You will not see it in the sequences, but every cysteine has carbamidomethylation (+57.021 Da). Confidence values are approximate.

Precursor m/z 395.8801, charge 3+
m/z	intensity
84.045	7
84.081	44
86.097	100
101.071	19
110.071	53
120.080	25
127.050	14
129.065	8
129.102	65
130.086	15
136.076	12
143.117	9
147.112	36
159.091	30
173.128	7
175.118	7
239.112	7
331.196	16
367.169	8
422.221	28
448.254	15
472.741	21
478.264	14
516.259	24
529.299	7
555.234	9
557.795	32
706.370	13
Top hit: AGLTHIDFPSK (prob. 0.99)
Modifications: none | Formula: C54H84N14O16 | Calculated mass: 1184.6190 Da | Cleavages seen: 8 of 10 | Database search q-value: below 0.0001 | Source protein: Predicted Zn-dependent peptidases (PP_5113, Q88CR7) | Organism: Pseudomonas putida | Observed mass: 1184.618 Da | Order not shown by the fragments: I6-D7, P9-S10
Ion assignments:
- immonium K-NH3, 84.081
- immonium L/I, 86.097
- a2, 101.071
- immonium H, 110.071
- immonium F, 120.080
- b2, 129.065
- y1-H2O, 129.102
- y1-NH3, 130.086
- y1, 147.112
- internal TH, 239.112
- y3, 331.196
- y7++, 422.221
- y8++, 472.741
- y4, 478.264
- y10++, 557.795
- y6, 706.370

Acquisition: Organism of origin: Pseudomonas putida KT2440. Sample conditions: strain: PaW85 (KT2440 isogenic); material: whole cells; genotype: rluA deletion; medium: M9 glucose + casamino acids; time: mid-log phase. The digest was prepared with trypsin. MS used: LTQ Orbitrap XL.